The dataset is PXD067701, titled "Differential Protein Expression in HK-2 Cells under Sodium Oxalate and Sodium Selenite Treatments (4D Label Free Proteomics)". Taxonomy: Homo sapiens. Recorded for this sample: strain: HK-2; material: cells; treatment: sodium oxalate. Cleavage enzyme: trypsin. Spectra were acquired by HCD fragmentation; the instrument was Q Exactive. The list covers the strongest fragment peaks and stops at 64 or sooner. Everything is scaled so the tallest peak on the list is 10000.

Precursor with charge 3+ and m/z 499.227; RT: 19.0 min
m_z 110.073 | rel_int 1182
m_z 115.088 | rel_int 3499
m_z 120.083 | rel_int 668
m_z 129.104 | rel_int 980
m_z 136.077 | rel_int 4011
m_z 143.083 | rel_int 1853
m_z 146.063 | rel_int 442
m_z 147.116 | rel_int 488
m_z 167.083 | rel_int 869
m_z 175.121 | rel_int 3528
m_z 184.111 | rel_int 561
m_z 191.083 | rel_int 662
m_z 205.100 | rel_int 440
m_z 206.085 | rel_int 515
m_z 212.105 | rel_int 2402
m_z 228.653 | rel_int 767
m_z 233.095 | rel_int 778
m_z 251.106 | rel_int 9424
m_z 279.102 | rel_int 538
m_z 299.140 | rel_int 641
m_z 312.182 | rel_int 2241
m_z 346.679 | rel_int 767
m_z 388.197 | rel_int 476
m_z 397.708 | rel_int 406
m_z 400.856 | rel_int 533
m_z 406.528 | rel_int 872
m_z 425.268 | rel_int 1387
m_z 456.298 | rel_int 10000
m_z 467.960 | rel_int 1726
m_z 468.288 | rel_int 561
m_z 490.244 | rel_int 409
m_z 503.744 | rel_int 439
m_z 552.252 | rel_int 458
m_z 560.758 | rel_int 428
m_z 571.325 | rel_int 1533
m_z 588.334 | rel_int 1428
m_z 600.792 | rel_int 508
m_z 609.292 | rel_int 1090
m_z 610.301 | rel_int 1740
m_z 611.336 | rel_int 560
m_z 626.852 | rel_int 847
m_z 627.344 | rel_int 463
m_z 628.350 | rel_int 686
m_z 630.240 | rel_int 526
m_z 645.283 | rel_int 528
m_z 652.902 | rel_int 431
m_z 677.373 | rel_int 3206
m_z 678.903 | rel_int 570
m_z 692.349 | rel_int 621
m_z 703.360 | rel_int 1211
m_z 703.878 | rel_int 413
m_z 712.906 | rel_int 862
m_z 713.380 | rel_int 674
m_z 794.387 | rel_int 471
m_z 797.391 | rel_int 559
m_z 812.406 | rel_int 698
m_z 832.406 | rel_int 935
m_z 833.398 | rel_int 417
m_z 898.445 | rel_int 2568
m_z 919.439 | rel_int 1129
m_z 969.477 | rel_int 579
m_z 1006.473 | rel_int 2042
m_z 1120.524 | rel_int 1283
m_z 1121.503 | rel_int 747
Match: DYPNSSEDYIHR
Estimated confidence: secure, 99%
Mods: none; Theoretical neutral mass: 1494.6375 Da; Explained intensity: 41%; Cleavages seen: 10 of 11; Source protein: Probable ATP-dependent RNA helicase DDX5 (DDX5, P17844); Species: Homo sapiens; Neutral mass: 1494.659 Da; Termini: one end was not made by the enzyme; Order not fixed by the main ion series: D1-Y2
Assigned peaks:
| m/z | ion |
|---|---|
| 251.106 | a2 |
| 136.077 | imm Y |
| 175.121 | y1 |
| 312.182 | y2 |
| 1006.473 | y8 |
| 588.334 | y4 |
| 425.268 | y3 |
| 1120.524 | y9 |
| 703.360 | y5 |
| 110.073 | imm H |
| 919.439 | y7 |
| 609.292 | y10²⁺ |
| 832.406 | y6 |
| 406.528 | y10³⁺ |
| 299.140 | int PNS |
| 279.102 | b2 |
| 552.252 | y9-NH3²⁺ |
| 503.744 | y8²⁺ |
| 560.758 | y9²⁺ |